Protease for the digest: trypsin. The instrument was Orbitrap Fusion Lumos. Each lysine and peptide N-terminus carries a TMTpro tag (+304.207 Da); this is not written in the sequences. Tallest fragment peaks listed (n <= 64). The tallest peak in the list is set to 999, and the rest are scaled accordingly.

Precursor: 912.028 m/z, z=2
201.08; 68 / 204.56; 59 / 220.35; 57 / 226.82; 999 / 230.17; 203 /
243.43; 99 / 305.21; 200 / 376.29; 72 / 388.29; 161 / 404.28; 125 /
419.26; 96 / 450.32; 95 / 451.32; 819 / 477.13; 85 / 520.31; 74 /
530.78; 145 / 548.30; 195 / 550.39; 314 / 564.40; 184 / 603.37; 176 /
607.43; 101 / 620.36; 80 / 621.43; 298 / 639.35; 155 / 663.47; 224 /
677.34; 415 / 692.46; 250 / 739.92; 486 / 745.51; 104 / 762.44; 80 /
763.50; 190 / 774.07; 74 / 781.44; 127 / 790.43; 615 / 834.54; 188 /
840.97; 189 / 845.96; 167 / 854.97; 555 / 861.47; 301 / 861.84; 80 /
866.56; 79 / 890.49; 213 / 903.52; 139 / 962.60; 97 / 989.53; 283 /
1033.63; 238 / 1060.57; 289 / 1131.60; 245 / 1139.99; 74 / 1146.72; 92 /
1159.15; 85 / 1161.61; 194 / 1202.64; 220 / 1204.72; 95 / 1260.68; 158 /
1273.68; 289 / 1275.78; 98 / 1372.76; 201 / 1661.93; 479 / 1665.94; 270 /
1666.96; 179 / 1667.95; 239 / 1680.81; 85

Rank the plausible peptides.
* NEEIAQAAAAVK | 0.99

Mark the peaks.
451.32 [y(1)] | 550.39 [y(2)] | 621.43 [y(3)] | 692.46 [y(4)] | 763.50 [y(5)] | 834.54 [y(6)] | 962.60 [y(7)] | 1033.63 [y(8)] | 1146.72 [y(9)] | 1275.78 [y(10)] | 419.26 [b(1)] | 548.30 [b(2)] | 677.34 [b(3)] | 790.43 [b(4)] | 861.47 [b(5)] | 989.53 [b(6)] | 1060.57 [b(7)] | 1131.60 [b(8)] | 1202.64 [b(9)] | 1273.68 [b(10)] | 1372.76 [b(11)] | 520.31 [a(2)] | 762.44 [a(4)] | 903.52 [parent-NH3++] | 305.21 [tag ion]